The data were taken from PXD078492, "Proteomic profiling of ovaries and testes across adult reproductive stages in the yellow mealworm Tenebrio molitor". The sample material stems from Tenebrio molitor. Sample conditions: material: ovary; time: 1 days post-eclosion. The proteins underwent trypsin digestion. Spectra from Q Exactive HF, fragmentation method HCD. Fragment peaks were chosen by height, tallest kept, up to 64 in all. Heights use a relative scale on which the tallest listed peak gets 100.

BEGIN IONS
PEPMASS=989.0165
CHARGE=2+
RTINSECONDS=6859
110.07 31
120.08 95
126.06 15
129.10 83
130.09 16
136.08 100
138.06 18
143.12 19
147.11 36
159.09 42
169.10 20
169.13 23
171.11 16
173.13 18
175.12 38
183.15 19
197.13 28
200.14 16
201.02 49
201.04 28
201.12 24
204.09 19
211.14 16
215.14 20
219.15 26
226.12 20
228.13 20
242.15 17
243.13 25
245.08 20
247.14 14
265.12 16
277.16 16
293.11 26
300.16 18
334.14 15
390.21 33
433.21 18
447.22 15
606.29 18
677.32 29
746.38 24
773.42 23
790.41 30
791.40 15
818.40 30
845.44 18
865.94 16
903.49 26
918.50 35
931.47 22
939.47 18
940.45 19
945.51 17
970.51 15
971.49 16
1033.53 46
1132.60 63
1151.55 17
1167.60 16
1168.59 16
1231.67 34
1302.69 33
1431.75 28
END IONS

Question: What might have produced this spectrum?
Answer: VFGELEAVVDKLATDSQR, very high

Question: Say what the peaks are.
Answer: 120.08 (imm. F), 175.12 (y1+), 219.15 (a2+), 247.14 (b2+), 300.16 (GEL internal), 334.14 (FGE internal), 390.21 (y3+), 433.21 (b4+), 447.22 (FGEL internal), 606.29 (y5+), 677.32 (y6+), 746.38 (b7+), 790.41 (y7+), 845.44 (b8+), 865.94 (y16++), 918.50 (y8+), 1033.53 (y9+), 1132.60 (y10+), 1231.67 (y11+), 1302.69 (y12+), 1431.75 (y13+)

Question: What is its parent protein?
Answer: Endophilin-A (GEV33_002876, A0A8J6HSF8), residues 223 to 240.

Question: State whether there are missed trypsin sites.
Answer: The chain stayed uncut after K11, which makes 1.

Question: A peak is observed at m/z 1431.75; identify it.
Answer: It is y13+ at m/z 1431.75: the last 13 residues (EAVVDKLATDSQR), charge 1+.

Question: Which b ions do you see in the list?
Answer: b2, b4, b7 and b8.